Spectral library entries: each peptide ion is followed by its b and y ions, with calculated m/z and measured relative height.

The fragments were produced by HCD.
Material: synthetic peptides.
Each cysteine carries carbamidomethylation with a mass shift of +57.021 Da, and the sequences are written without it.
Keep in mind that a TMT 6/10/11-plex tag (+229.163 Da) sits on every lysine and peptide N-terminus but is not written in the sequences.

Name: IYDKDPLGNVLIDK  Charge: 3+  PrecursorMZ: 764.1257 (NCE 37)
343.254	100	b_1
376.276	300	y_1
489.805	30	b_4^2+
491.303	150	y_2
506.318	30	b_2
547.318	999	b_5^2+
595.845	40	b_6^2+
604.387	160	y_3
621.345	150	b_3
652.387	90	b_7^2+
680.897	60	b_8^2+
717.471	180	y_4
737.919	320	b_9^2+
787.453	180	b_10^2+
816.539	50	y_5
835.516	80	y_11^2+
843.995	100	b_11^2+
893.030	20	y_12^2+
900.537	20	b_12^2+
930.582	30	y_6
958.051	60	b_13^2+
974.561	60	y_13^2+
987.604	90	y_7
1093.629	70	b_5
1100.688	10	y_8
1197.740	220	y_9
1312.767	10	y_10
1474.831	10	b_9

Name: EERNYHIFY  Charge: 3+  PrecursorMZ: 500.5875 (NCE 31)
182.081	40	y_1
329.150	70	y_2
359.213	10	b_1
379.703	10	b_4^2+
461.235	60	b_5^2+
529.764	999	b_6^2+
586.307	190	b_7^2+
659.841	40	b_8^2+
921.463	10	b_5
1058.522	30	b_6

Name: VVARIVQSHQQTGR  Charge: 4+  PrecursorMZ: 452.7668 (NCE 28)
175.119	154	y_1
232.140	154	y_2
295.156	154	y_5^2+
328.226	154	b_4^2+
333.188	384	y_3
363.686	154	y_6^2+
407.254	307	b_9^3+
434.303	154	b_6^2+
449.940	845	b_10^3+
461.247	845	y_4
492.626	230	b_11^3+
498.332	307	b_7^2+
520.765	77	y_9^2+
541.848	768	b_8^2+
577.307	77	y_10^2+
589.305	692	y_5
610.377	999	b_9^2+

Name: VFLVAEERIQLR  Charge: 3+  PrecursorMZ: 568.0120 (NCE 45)
175.119	639	y_1
288.203	100	y_2
329.239	589	b_1
343.227	130	y_5^2+
407.748	220	y_6^2+
416.262	160	y_3
472.270	10	y_7^2+
476.307	999	b_2
507.788	20	y_8^2+
529.346	230	y_4
557.322	40	y_9^2+
587.345	80	b_8^2+
589.391	729	b_3
613.864	40	y_10^2+
643.887	20	b_9^2+
685.447	20	y_5
687.399	80	y_11^2+
688.460	250	b_4
707.916	10	b_10^2+
759.497	110	b_5
764.458	10	b_11^2+
814.489	20	y_6
888.539	50	b_6
943.532	10	y_7
1014.569	30	y_8
1017.582	20	b_7
1113.637	30	y_9
1226.722	10	y_10

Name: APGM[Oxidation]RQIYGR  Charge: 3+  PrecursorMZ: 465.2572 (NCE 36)
175.119	769	y_1
198.106	30	y_3^2+
232.140	270	y_2
254.648	10	y_4^2+
301.207	999	b_1
379.713	170	b_5^2+
395.204	859	y_3
396.727	270	y_6^2+
455.282	859	b_3
498.756	40	y_8^2+
500.284	80	b_7^2+
508.288	669	y_4
547.282	80	y_9^2+
581.816	60	b_8^2+
602.317	180	b_4
610.326	120	b_9^2+
636.346	709	y_5

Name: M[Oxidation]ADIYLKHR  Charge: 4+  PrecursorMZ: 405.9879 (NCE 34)
156.593	10	y_2^2+
175.119	190	y_1
312.178	50	y_2
315.866	30	y_5^3+
335.222	200	y_3^2+
377.206	230	b_1
391.764	599	y_4^2+
448.243	170	b_2
473.295	999	y_5^2+
529.837	250	y_6^2+
563.270	320	b_3
587.351	60	y_7^2+
676.354	60	b_4

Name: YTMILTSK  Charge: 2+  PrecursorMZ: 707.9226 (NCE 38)
376.276	450	y_1
393.234	779	b_1
463.308	539	y_2
494.281	649	b_2
564.355	799	y_3
625.322	999	b_3
677.440	819	y_4
738.406	799	b_4
790.524	330	y_5
851.490	430	b_5
921.564	210	y_6
952.538	190	b_6
1022.612	340	y_7
1039.570	30	b_7

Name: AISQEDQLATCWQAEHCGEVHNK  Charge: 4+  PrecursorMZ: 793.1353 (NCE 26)
314.192	166	y_3^2+
363.727	166	y_4^2+
414.291	166	b_2
490.319	166	y_2
605.303	333	y_8^2+
627.378	166	y_3
629.382	166	b_4
662.303	333	y_14^3+
669.825	166	y_9^2+
685.982	333	y_15^3+
705.343	666	y_10^2+
723.677	166	y_16^3+
758.425	333	b_5
769.373	500	y_11^2+
862.412	666	y_12^2+
873.452	333	b_6
942.428	666	y_13^2+
992.951	999	y_14^2+
1001.510	666	b_7
1028.470	833	y_15^2+
1085.012	166	y_16^2+
1114.594	166	b_8

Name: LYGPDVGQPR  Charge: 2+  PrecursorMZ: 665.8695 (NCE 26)
343.254	428	b_1
506.318	143	b_2
556.320	999	y_5
775.419	999	b_5
825.421	285	y_8
988.485	428	y_9
1059.567	285	b_8

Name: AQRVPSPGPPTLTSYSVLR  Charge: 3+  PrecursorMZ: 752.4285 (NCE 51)
175.119	999	y_1
288.203	120	y_2
293.187	310	b_3^2+
301.207	559	b_1
342.721	20	b_4^2+
387.271	60	y_3
429.266	380	b_2
434.764	90	b_6^2+
474.303	70	y_4
483.290	50	b_7^2+
511.801	400	b_8^2+
560.327	130	b_9^2+
585.367	170	b_3
608.854	90	b_10^2+
617.346	30	y_11^2+
637.367	150	y_5
659.377	150	b_11^2+
694.383	20	y_13^2+
715.919	30	b_12^2+
724.399	110	y_6
825.446	90	y_7
868.520	90	b_6
938.531	70	y_8
1022.594	110	b_8
1039.578	50	y_9
1136.631	90	y_10
1233.684	20	y_11
1290.705	30	y_12

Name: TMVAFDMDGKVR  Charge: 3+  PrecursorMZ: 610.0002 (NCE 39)
175.119	460	y_1
274.187	40	y_2
331.218	370	b_1
344.737	999	y_4^2+
402.250	30	y_5^2+
462.258	539	b_2
467.771	529	y_6^2+
525.284	30	y_7^2+
561.327	519	b_3
598.818	40	y_8^2+
632.364	529	b_4
634.337	100	y_9^2+
683.871	60	y_10^2+
688.467	270	y_4
777.907	40	b_10^2+
779.432	170	b_5
803.494	80	y_5
827.441	40	b_11^2+
894.459	390	b_6
934.534	130	y_6
1025.500	30	b_7
1049.561	100	y_7
1140.527	100	b_8
1196.630	110	y_8
1267.667	170	y_9
1366.735	40	y_10

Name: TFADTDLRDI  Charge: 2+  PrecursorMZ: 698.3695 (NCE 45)
132.102	40	y_1
247.129	60	y_2
331.218	370	b_1
403.230	999	y_3
478.286	250	b_2
516.314	889	y_4
549.323	190	b_3
631.341	30	y_5
632.822	10	b_9^2+
664.350	430	b_4
732.389	110	y_6
765.398	60	b_5
847.416	20	y_7
880.425	360	b_6
918.453	20	y_8
993.509	10	b_7
1065.521	20	y_9